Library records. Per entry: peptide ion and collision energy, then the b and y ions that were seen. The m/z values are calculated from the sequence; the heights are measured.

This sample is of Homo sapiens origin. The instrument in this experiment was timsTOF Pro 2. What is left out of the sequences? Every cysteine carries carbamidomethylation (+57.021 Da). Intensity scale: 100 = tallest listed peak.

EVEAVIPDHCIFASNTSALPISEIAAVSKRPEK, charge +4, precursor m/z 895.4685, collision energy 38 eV
358.161	41	b3+
429.198	57	b4+
528.266	87	b5+
529.309	40	y4+
549.835	40	y10++
575.763	79	b10++
641.350	76	b6+
657.404	88	y5+
705.840	65	b12++
714.414	34	y13++
744.436	31	y6+
762.941	76	y14++
784.874	41	b14++
819.483	63	y15++
843.505	93	y7+
855.001	81	y16++
892.420	82	b16++
898.517	100	y17++
914.542	31	y8+
949.041	38	y18++
985.579	82	y9+
990.489	66	b9+
1006.063	18	y19++
1027.996	69	b19++
1049.579	44	y20++
1085.097	62	y21++
1158.632	41	y22++
1215.174	75	y23++
1263.604	15	b11+
1314.738	16	y12+
1410.672	72	b12+
1469.758	29	y27++
1524.874	18	y14+

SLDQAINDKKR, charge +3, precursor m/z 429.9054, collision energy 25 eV
273.672	84	y4++
330.693	54	y5++
387.235	100	y6++
422.754	100	y7++
431.309	49	y3+
544.296	68	y9++
546.336	62	y4+
600.838	74	y10++
660.379	70	y5+
773.463	30	y6+
844.500	58	y7+

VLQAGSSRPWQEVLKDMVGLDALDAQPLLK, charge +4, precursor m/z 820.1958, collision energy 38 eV
213.160	40	b2+
260.197	11	y2+
335.218	47	y6++
341.218	26	b3+
412.255	37	b4+
469.277	61	b5+
470.334	63	y4+
598.392	44	y5+
669.429	45	y6+
784.456	67	y7+
799.442	10	b8+
897.540	41	y8+
897.979	22	b16++
968.578	21	y9+
1013.033	42	b18++
1083.604	38	y10+
1098.086	57	b20++
1155.599	36	b21++
1191.118	10	b22++
1191.641	51	y21++
1196.688	14	y11+
1210.633	10	b11+
1253.710	35	y12+
1305.173	100	b24++
1339.675	33	b12+
1340.692	21	b25++
1405.250	23	y25++
1551.828	24	b14+
1598.846	22	y15+

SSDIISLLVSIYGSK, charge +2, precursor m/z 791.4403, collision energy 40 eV
290.098	53	b3+
291.166	33	y3+
403.182	100	b4+
454.230	52	y4+
516.266	26	b5+
603.298	11	b6+
654.346	52	y6+
716.383	30	b7+
866.498	11	y8+
1066.614	48	y10+
1179.698	25	y11+
1292.782	11	y12+

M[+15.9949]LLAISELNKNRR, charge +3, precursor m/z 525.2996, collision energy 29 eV
565.318	100	b10++
565.325	92	y9++
600.844	61	y10++
657.386	94	y11++
713.928	38	y12++
887.491	29	b8+
1016.560	12	y8+
1129.629	51	b10+

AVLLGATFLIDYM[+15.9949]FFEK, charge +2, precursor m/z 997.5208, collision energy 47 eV
276.155	100	y2+
284.197	18	b3+
397.281	35	b4+
423.224	18	y3+
454.302	46	b5+
525.340	18	b6+
570.292	18	y4+
717.328	46	y5+
773.456	40	b8+
880.391	21	y6+
995.418	19	y7+
1221.586	19	y9+
1368.654	21	y10+
1469.702	49	y11+

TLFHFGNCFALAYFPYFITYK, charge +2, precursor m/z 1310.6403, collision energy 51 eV
411.224	15	y3+
499.266	13	b4+
931.492	100	y7+
1124.498	58	b9+
1308.619	54	b11+
1312.661	51	y10+
1379.656	27	b12+
1425.745	14	y11+
1542.720	13	b13+

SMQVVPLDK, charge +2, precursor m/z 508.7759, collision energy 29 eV
262.140	9	y2+
347.138	16	b3+
375.224	13	y3+
446.207	19	b4+
472.277	100	y4+
571.345	16	y5+
670.413	15	y6+
798.472	15	y7+

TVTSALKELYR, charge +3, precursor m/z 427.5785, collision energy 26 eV
338.182	71	y2+
354.706	87	y5++
446.766	56	y7++
451.266	36	y3+
472.277	75	b9++
490.282	69	y8++
540.806	71	y9++
580.309	43	y4+
708.404	100	y5+
821.488	75	y6+
892.525	53	y7+
979.557	13	y8+

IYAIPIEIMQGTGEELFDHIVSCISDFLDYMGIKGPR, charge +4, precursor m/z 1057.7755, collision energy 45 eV
277.155	14	b2+
329.193	3	y3+
348.192	100	b3+
457.288	16	y4+
461.252	12	y8++
461.276	15	b4+
518.766	12	y9++
558.329	18	b5+
627.394	12	y6+
671.413	10	b6+
749.872	11	y13++
800.455	2	b7+
921.497	2	y8+
1036.021	9	y18++
1036.524	11	y9+
1104.551	16	y19++
1136.072	11	b20++
1149.609	5	y10+
1229.122	3	b22++
1292.140	5	y22++
1296.677	2	y11+
1356.662	15	y23++
1411.704	6	y12+
1449.694	17	y25++
1528.728	11	y27++
1592.758	7	y28++
1658.278	3	y29++

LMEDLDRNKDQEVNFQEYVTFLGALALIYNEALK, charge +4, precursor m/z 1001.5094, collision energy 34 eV
460.277	21	y4+
574.320	86	y5+
694.911	100	y13++
737.383	19	y6+
850.467	35	y7+
963.551	44	y8+
1034.588	17	y9+
1230.578	67	b10+
1234.574	68	b20++
1275.731	33	y12+
1520.740	19	b26++